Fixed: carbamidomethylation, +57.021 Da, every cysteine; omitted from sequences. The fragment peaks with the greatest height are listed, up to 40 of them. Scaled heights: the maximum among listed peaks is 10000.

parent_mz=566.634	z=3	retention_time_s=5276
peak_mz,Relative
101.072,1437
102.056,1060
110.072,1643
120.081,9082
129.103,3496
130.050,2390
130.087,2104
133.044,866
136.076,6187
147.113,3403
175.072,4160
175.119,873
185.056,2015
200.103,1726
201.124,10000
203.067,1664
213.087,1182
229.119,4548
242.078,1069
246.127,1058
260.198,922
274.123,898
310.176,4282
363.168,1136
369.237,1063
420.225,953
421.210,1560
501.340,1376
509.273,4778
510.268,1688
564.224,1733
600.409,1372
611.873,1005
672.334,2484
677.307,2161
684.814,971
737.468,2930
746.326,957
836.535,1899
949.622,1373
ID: DSGSECLLVHVLQLK
Confidence in the match: very strong, 99%
Other possibilities: nothing close
Molecular formula: C73H124N20O24S
Calculated mass: 1696.8818 Da
Bond coverage: 9 of 14
Protein match: Protein WWC3 (WWC3, Q9ULE0)
Residues: 735-749
Precursor neutral mass: 1696.880 Da
Residues whose order the peaks leave open: D1-S2, G3-E5, C6-L7, L12-Q13
Ions assigned:
- 101.072: immonium Q
- 102.056: immonium E
- 110.072: immonium H
- 129.103: y1-18
- 130.087: y1-17
- 133.044: immonium C(cam)
- 147.113: y1
- 175.072: a2
- 185.056: b2-18
- 203.067: b2
- 242.078: b3-18
- 260.198: y2
- 369.237: y6^2
- 501.340: y4
- 600.409: y5
- 611.873: y10^2
- 737.468: y6
- 836.535: y7
- 949.622: y8

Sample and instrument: Species: Homo sapiens. The sample: material: kidney tissue; method: LC-MS/MS, Q Exactive HF. enzyme=trypsin. Dissociation method: HCD.